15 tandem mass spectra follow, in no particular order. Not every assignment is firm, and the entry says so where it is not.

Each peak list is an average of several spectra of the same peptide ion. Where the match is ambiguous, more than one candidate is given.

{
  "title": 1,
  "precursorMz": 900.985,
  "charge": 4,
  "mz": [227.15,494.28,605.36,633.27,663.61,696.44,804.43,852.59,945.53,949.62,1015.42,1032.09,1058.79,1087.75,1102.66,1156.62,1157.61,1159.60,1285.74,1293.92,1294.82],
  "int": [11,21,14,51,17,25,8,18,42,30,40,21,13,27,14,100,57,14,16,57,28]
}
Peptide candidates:
#1 KPWAHEHEPLTTLYDAVQSIKPTVLIGTSGVGR [probable, 90%]
Intensity explained: 75%
Interpreted peaks: y12 at 1156.62, y25 2+ at 1293.92, y12 isotope at 1157.61, y7 at 633.27, b16 2+ at 945.53, b8 at 1015.42, y19 2+ at 949.62, y21 2+ at 1087.75, b14 2+ at 852.59, b11 2+ or b17 3+ at 663.61, b19 2+ at 1102.66, b18 2+ at 1058.79

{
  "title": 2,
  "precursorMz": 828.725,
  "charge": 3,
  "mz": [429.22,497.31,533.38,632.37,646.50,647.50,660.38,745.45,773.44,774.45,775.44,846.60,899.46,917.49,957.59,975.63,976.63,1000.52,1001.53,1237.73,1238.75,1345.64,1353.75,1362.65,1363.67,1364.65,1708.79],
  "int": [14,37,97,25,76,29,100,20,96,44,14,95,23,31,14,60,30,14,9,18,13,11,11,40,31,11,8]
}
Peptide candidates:
#1 HLDMYLGSTNDDFESLLSEIGK [probable, 90%]
Intensity explained: 93%
Interpreted peaks: b5 at 660.38, y5 at 533.38, b6 at 773.44, y8 at 846.60, y6 at 646.50, y9 at 975.63, b6 isotope at 774.45, b12 at 1362.65, b4 at 497.31, b8 at 917.49, b12 isotope at 1363.67, y6 isotope at 647.50, a5 at 632.37, b8-H2O at 899.46, a6 at 745.45, y11 at 1237.73, b9-H2O at 1000.52, y4-NH3 at 429.22, y9-H2O at 957.59, y11 isotope at 1238.75, b12-NH3 at 1345.64, b9-H2O isotope at 1001.53, b15-NH3 at 1708.79

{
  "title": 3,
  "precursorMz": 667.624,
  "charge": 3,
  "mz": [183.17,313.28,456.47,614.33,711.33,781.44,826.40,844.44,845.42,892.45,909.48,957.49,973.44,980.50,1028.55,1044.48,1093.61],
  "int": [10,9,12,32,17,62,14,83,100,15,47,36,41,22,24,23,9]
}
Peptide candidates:
#1 GTHNSFAELAQAC[+57.0215]YM[+15.9949]ER [probable, 90%]
Intensity explained: 63%
Interpreted peaks: y6 at 845.42, b8 at 844.44, y7 at 973.44, b9 at 957.49, y4 at 614.33, b10 at 1028.55, y8 at 1044.48, b8-H2O at 826.40

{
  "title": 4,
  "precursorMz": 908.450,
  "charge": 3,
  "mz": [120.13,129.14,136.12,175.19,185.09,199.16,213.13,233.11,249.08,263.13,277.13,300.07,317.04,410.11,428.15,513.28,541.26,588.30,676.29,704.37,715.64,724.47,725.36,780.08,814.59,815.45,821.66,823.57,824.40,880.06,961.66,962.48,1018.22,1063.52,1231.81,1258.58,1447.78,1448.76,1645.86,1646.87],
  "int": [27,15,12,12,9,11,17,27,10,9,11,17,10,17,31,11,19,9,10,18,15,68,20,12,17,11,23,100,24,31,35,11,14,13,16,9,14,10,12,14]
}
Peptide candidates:
#1 FLPDSQ[+0.9840]IYIPTPTWSNHHNIWR [secure, 98%]
Intensity explained: 52%
Interpreted peaks: y13 2+ at 823.57, y11 2+ at 724.47, y15 2+ at 961.66, y14 2+ at 880.06, imm. F at 120.13, y13-H2O 2+ at 814.59, y11-H2O 2+ at 715.64, y16 2+ at 1018.22, y11 at 1447.78, y13 isotope at 1646.87, y8 at 1063.52, y13 at 1645.86, y1 at 175.19, imm. Y at 136.12, y11 isotope at 1448.76, y4 at 588.30

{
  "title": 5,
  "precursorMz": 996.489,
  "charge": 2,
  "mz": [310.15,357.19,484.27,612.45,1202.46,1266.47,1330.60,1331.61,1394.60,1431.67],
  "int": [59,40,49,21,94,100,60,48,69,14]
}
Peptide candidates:
#1 ILTAVVQ[+0.9840]GM[+15.9949]NASEANSDVR [uncertain, 55%]
Interpreted peaks: y12 at 1266.47, b12 at 1202.46, b3-H2O at 310.15

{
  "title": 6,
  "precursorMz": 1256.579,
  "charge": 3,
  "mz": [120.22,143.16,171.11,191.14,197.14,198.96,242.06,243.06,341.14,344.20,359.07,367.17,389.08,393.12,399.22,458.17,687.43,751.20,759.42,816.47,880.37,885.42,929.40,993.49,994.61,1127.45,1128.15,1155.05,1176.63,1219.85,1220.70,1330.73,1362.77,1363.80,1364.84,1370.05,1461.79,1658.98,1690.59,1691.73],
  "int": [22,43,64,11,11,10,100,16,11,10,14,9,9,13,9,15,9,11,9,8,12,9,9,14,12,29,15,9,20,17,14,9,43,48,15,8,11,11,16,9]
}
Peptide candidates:
#1 GIAFPTC[+57.0215]VSVNDTVC[+57.0215]HFSPLATDDAVLEENDM[+15.9949]VK [probable, 90%]
Intensity explained: 57%
Interpreted peaks: b3 at 242.06, b2 at 171.11, a2 at 143.16, b13 at 1362.77, y30 3+ at 1127.45, imm. F at 120.22, y31 3+ at 1176.63, y30 2+ at 1690.59, y8 at 993.49, y3 at 393.12, y7 at 880.37, y3 2+ at 197.14, b14 or y26 2+ at 1461.79, y6 at 751.20, b4 at 389.08

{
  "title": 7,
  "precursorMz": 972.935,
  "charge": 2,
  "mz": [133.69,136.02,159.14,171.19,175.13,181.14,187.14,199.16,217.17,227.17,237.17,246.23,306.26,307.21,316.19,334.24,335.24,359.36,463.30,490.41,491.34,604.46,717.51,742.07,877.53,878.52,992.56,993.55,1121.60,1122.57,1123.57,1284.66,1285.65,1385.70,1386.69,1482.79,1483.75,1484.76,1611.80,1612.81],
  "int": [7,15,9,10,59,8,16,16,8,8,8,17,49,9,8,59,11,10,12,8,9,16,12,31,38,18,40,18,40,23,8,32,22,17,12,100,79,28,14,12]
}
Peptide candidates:
#1 FWEPTYEDC[+57.0215]LNMIAR [secure, 99%]
Intensity explained: 84%
Interpreted peaks: y12 at 1482.79, y12 isotope at 1483.75, b2 at 334.24, y1 at 175.13, a2 at 306.26, y8 at 992.56, y9 at 1121.60, y7 at 877.53, y10 at 1284.66, y12 2+ at 742.07, y9 isotope at 1122.57, y10 isotope at 1285.65, y8 isotope at 993.55, y7 isotope at 878.52, y2 at 246.23, y11 at 1385.70, y5 at 604.46, imm. Y at 136.02, y13 at 1611.80, y6 at 717.51, y13 isotope at 1612.81, b3 at 463.30, y11 isotope at 1386.69, y3 at 359.36, imm. W at 159.14, y4 at 490.41, b2-H2O at 316.19

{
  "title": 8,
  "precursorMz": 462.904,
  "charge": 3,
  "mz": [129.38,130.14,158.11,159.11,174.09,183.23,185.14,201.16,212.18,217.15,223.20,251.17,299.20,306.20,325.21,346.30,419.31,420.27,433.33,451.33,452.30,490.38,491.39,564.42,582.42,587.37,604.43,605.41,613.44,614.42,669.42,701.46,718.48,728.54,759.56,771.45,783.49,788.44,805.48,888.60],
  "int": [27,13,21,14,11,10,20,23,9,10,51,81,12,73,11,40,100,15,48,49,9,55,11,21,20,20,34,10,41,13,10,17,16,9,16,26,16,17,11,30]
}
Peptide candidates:
#1 HLISMSNNAIMR [secure, 99%]
Intensity explained: 70%
Interpreted peaks: y3 at 419.31, b2 at 251.17, y2 at 306.20, y4 at 490.38, a2 at 223.20, b4 at 451.33, b4-H2O at 433.33, b3-H2O at 346.30, y5 at 604.43, b5-H2O at 564.42, b5 at 582.42, y5-NH3 at 587.37, y7-NH3 at 788.44, y6-NH3 at 701.46, b7 at 783.49, y6 at 718.48, y3 isotope at 420.27, y7 at 805.48, y4 isotope at 491.39, b6 at 669.42, y5 isotope at 605.41, b4 isotope at 452.30

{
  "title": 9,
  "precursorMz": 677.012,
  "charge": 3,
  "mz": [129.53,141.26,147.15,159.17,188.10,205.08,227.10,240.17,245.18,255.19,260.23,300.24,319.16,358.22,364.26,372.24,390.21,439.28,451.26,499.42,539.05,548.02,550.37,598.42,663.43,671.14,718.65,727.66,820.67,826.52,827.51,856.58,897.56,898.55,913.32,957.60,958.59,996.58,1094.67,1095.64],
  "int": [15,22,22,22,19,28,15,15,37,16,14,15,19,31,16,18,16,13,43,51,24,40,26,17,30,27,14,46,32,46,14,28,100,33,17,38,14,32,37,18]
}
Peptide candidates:
#1 GM[+15.9949]NAWLFVHTEEVPAALK [secure, 99%]
Intensity explained: 49%
Interpreted peaks: y5 at 499.42, y13 2+ at 727.66, y10 2+ at 548.02, y9 at 957.60, y10 at 1094.67, y14 2+ at 820.67, b2 at 205.08, y8 at 856.58, y10-H2O 2+ at 539.05, y1 at 147.15, imm. W at 159.17, b3 at 319.16, b4-H2O at 372.24, y10 isotope at 1095.64, y16 2+ at 913.32, y6 at 598.42, y7 2+ at 364.26, b4 at 390.21, y2 at 260.23, y13-H2O 2+ at 718.65, y9 isotope at 958.59

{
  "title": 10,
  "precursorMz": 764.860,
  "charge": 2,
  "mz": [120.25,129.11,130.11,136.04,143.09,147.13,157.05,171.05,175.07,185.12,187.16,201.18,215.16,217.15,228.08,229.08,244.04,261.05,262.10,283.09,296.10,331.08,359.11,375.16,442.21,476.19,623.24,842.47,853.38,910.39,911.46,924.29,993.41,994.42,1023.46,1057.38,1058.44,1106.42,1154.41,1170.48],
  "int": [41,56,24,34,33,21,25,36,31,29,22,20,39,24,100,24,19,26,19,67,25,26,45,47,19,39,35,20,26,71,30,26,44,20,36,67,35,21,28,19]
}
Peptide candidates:
#1 GLGMIM[+15.9949]GTEFTNNK [secure, 99%]
Intensity explained: 55%
Interpreted peaks: b3 at 228.08, y8 at 910.39, y9 at 1057.38, y1-H2O at 129.11, y3 at 375.16, b4 at 359.11, y4 at 476.19, b2 at 171.05, y5 at 623.24, y9 isotope at 1058.44, a2 at 143.09, y8 isotope at 911.46, b11 at 1154.41, a4 at 331.08, y2 at 261.05, y7 at 853.38, y1 at 147.13, y10 at 1170.48, y2-NH3 at 244.04

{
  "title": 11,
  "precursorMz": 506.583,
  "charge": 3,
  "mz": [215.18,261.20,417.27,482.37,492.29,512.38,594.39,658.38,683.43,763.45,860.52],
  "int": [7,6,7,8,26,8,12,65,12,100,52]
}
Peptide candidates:
#1 KGEN[+0.9840]DLPGLTDTEK [probable, 90%]
Intensity explained: 80%
Interpreted peaks: y7 at 763.45, b6 at 658.38, y8 at 860.52, y4 at 492.29

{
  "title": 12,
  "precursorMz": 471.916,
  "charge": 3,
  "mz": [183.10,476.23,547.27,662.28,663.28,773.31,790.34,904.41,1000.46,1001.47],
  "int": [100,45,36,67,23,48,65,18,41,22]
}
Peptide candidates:
#1 GELNPLQDASGGKK [probable, 90%]
Intensity explained: 75%
Interpreted peaks: y7 at 662.28, y8 at 790.34, y8-NH3 at 773.31, y5 at 476.23, y10 at 1000.46, y6 at 547.27, y7 isotope at 663.28, y10 isotope at 1001.47

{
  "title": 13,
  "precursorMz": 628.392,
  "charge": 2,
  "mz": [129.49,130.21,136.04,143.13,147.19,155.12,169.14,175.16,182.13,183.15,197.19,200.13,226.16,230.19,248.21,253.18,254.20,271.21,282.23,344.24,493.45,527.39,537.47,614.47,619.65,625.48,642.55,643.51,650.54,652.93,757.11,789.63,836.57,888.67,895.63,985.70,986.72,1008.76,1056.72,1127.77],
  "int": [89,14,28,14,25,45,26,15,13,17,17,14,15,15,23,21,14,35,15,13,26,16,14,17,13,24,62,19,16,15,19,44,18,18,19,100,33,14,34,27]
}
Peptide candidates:
#1 KAAPVFPLALTK [secure, 99%]
Intensity explained: 65%
Interpreted peaks: y9 at 985.70, y6 at 642.55, y7 at 789.63, b3 at 271.21, y10 at 1056.72, y9 isotope at 986.72, y11 at 1127.77, y9 2+ at 493.45, y1 at 147.19, y6-NH3 at 625.48, y2 at 248.21, b3-H2O at 253.18, b9 at 895.63, y6 isotope at 643.51, y8 at 888.67, b2-NH3 at 183.15, b6 at 614.47, y5-H2O at 527.39, y2-H2O at 230.19, b2 at 200.13, y1-NH3 at 130.21, b10 at 1008.76, b2-H2O at 182.13, y3-NH3 at 344.24, precursor-H2O 2+ at 619.65

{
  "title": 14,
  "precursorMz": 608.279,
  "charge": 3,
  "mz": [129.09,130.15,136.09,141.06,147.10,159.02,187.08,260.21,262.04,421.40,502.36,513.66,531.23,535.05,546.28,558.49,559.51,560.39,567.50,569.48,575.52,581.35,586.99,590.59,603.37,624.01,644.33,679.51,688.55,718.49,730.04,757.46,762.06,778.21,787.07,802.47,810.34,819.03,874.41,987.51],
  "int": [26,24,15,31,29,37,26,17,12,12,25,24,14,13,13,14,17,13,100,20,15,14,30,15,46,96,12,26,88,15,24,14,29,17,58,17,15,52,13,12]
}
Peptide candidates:
#1 GENM[+15.9949]ELGRDSDTGGQIK [secure, 99%]
Intensity explained: 60%
Interpreted peaks: y11 2+ at 567.50, y12 2+ at 624.01, y13 2+ at 688.55, y15 2+ at 819.03, y6 at 603.37, a2 at 159.02, y1 at 147.10, y14 2+ at 762.06, y13-H2O 2+ at 679.51, y1-H2O at 129.09, b2 at 187.08, y5 at 502.36, y2 at 260.21, b14 2+ or y7 at 718.49, y11-H2O 2+ at 558.49, y15 3+ at 546.28, y16-H2O 2+ at 874.41

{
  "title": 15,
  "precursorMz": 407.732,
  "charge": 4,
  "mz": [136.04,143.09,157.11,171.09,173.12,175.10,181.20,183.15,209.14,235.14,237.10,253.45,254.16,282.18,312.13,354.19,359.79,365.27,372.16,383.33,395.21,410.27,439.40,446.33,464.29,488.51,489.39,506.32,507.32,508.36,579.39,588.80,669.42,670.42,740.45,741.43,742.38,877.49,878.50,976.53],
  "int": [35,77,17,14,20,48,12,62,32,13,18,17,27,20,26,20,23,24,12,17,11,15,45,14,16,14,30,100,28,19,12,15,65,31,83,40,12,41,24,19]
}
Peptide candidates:
#1 GLPLATVVHAYPPHR [secure, 99%]
Intensity explained: 59%
Interpreted peaks: y4 at 506.32, y6 at 740.45, a2 at 143.09, y5 at 669.42, y1 at 175.10, y7 2+ at 439.40, y7 at 877.49, y6 isotope at 741.43, imm. Y at 136.04, y5 isotope at 670.42, y4 isotope at 507.32, y2 at 312.13, y7 isotope at 878.50, y8 at 976.53, y10 2+ at 588.80, b2 at 171.09

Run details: The sample was obtained from Zea mays. The spectra were recorded with HCD fragmentation. Fragments were measured at unit resolution, so match them within 0.5 m/z.